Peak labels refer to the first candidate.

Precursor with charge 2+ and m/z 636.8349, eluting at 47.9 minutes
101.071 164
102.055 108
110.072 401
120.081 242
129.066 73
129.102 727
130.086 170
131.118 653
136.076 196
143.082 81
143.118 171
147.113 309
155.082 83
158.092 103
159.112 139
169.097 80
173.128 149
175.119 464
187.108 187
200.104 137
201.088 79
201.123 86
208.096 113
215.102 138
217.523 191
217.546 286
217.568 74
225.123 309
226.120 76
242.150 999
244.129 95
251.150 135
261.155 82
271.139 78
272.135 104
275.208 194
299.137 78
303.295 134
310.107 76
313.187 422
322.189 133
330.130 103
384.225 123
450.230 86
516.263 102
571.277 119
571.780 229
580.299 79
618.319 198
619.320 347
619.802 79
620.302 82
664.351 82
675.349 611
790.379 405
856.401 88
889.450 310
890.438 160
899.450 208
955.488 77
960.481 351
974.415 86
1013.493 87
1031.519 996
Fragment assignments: 147.113: y(1) +K; 275.208: y(2) +K; 675.349: y(6); 790.379: y(7) +D; 889.450: y(8) +V; 960.481: y(9) +A; 1031.519: y(10) +A; 516.263: y(10) 2+; 242.150: b(2) +LQ; 313.187: b(3) +A; 384.225: b(4) +A; 129.102: y(1)-H2O; 130.086: y(1)-NH3; 571.780: y(11)-NH3 2+; 225.123: b(2)-NH3; 143.082: int. AA; 155.082: int. GP; 187.108: int. VD-CO; 200.104: int. QA; 215.102: int. VD; 244.129: int. DK; 271.139: int. QAA; 101.071: imm(Q)
Candidate peptides:
* LQAAVDGPMDKK 0.99
Error: +0.7 ppm
Explained intensity: 53%
Backbone bonds with an ion: 7 of 11
Source protein: B-cell receptor-associated protein 31 (BCAP31, P51572)
Precursor neutral mass: 1271.655 Da
Order taken from the database: L1-Q2, G7-D10

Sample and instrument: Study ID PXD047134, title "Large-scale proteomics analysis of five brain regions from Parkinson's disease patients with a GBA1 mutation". This sample is of Homo sapiens origin. Cleaved with trypsin. The peptide ions were fragmented by HCD; the mass spectrometer was Q Exactive HF.